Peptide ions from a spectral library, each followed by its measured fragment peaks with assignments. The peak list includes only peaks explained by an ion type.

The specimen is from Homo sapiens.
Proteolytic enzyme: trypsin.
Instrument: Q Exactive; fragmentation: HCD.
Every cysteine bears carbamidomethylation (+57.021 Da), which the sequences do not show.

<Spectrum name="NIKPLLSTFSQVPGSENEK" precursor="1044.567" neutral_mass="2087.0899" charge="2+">
<masses>147.114 200.142 201.142 211.148 228.139 258.149 324.233 356.235 390.200 679.468 743.327 760.356 859.425 866.954 921.984 922.476 930.990 1035.540 1036.019 1074.504 1101.620 1221.574 1229.711 1322.636 1328.770 1409.670 1522.762 1732.847</masses>
<heights>55 450 39 54 200 31 50 31 67 72 95 999 151 47 37 46 201 56 97 118 96 74 53 76 184 204 63 673</heights>
<label>"y1" "a2" "a2 iso1" "PL internal" "b2" "y2-18" "PLL internal" "b3" "y3" "b6" "y7-17" "y7" "y8" "y16(2+)" "y17-18(2+)" "y17-17(2+)" "y17(2+)" "precursor-18(2+)" "precursor-17(2+)" "y10" "b10" "y11" "b11" "y12" "b12" "y13" "y14" "y16"</label>
</Spectrum>
Match probability: 99%